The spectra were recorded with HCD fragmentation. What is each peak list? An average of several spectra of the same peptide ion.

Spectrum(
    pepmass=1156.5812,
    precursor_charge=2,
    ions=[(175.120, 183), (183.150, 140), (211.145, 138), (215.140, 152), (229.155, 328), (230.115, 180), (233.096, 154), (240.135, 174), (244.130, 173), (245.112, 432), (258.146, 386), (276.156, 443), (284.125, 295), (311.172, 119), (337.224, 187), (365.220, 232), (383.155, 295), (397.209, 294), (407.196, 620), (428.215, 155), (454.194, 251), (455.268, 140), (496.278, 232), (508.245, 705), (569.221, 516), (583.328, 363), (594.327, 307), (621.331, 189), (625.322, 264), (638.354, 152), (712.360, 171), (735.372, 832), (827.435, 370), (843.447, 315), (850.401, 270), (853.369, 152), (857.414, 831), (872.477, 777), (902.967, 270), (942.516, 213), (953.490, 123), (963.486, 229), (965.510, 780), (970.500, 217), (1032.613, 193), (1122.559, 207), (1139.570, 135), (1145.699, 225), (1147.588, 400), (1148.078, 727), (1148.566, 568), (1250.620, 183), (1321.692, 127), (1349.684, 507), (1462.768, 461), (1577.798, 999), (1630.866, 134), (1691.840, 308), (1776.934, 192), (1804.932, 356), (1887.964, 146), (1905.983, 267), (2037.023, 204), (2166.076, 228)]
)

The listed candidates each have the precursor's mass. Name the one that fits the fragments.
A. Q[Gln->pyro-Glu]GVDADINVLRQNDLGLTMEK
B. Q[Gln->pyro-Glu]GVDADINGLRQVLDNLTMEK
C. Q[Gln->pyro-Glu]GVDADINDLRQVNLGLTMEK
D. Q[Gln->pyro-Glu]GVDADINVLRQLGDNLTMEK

The answer is B. Compare the matched b and y ions: 18 for A, 25 for B, 17 for C and 22 for D.

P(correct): 99%
Identified fragments: [(1577.798, "b(15)"), (735.372, "y(6)"), (965.510, "y(17)²⁺"), (872.477, "y(15)²⁺"), (1148.078, "precursor-NH3²⁺"), (508.245, "y(4)"), (407.196, "y(3)"), (1148.566, "precursor-NH3²⁺+i"), (569.221, "b(6)"), (1349.684, "b(13)"), (1462.768, "b(14)"), (276.156, "y(2)"), (1147.588, "precursor-H2O²⁺"), (258.146, "y(2)-H2O"), (1804.932, "b(17)"), (1691.840, "b(16)"), (383.155, "b(4)"), (850.401, "y(7)"), (902.967, "b(17)²⁺"), (1905.983, "b(18)"), (454.194, "b(5)"), (963.486, "y(8)"), (1122.559, "b(11)"), (2037.023, "b(19)"), (1776.934, "a(17)"), (621.331, "y(5)"), (1250.620, "b(12)"), (240.135, "a(3)"), (233.096, "internal-TM"), (215.140, "internal-LT"), (853.369, "b(9)"), (1887.964, "b(18)-H2O"), (455.268, "internal-GLRQ"), (1630.866, "y(14)"), (1321.692, "a(13)"), (953.490, "b(18)²⁺")]